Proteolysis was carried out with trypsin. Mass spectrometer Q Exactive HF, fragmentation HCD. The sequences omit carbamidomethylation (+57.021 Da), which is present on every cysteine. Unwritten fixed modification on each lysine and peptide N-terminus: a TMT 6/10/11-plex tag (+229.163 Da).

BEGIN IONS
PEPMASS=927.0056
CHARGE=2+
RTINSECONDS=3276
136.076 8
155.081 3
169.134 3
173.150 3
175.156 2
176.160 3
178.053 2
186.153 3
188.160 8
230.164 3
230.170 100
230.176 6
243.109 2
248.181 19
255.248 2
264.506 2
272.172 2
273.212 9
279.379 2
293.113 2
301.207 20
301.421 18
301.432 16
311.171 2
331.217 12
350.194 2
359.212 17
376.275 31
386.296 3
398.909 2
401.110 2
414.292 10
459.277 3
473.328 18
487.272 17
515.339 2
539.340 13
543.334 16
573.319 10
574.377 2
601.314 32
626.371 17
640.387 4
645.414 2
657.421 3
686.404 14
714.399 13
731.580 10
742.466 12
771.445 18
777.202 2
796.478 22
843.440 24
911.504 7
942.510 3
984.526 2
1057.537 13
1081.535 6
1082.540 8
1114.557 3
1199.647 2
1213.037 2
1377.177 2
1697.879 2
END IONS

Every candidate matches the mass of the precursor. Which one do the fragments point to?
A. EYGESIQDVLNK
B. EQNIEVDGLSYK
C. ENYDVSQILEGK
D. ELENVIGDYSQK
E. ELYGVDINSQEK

Selected: B, EQNIEVDGLSYK. Matched b and y ions: 2 for A, 13 for B, 2 for C, 2 for D and 2 for E.

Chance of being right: 0.99
Peaks accounted for:
- immonium Y, 136.076
- cleaved tag, 230.170
- a_1, 331.217
- b_1, 359.212
- y_1, 376.275
- a_2, 459.277
- b_2, 487.272
- y_2, 539.340
- a_3, 573.319
- b_3, 601.314
- y_3, 626.371
- a_4, 686.404
- b_4, 714.399
- y_5, 796.478
- b_5, 843.440
- y_6, 911.504
- b_6, 942.510
- b_7, 1057.537
- b_8, 1114.557
Apparently also in the isolation window: ALELDPDNDTYK (2+, m/z 926.49): b_2 414.292, b_3 543.334, y_3 640.387, b_5 771.445, y_7 1081.535